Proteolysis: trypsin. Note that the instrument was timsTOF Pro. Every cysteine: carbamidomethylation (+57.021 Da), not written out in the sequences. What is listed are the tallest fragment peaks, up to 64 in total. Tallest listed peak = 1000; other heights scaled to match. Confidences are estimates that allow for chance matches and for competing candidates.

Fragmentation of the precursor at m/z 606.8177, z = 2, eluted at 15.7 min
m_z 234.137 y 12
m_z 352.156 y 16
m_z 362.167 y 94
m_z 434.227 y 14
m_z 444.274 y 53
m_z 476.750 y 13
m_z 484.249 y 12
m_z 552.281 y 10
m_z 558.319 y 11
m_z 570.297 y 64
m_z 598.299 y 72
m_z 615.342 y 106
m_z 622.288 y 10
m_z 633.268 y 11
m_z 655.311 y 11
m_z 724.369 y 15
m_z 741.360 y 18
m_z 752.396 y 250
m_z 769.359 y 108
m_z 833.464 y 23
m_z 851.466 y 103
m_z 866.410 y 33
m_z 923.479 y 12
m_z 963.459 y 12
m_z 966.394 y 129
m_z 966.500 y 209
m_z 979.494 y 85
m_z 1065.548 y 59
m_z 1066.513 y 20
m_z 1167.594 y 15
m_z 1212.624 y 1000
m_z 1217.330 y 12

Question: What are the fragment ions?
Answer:
444.274  y4
558.319  y5 +N
615.342  y6 +G
752.396  y7 +H
851.466  y8 +V
966.500  y9 +D
1065.548  y10 +V
362.167  b3 +FVD
598.299  b5 +VH
655.311  b6 +G
769.359  b7 +N
866.410  b8 +P
979.494  b9 +I
1066.513  b10 +S
833.464  y8-H2O
570.297  a5
741.360  a7
1212.624  prec
352.156  int. DVH

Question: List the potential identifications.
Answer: FVDVHGNPISK
Match confidence: 0.99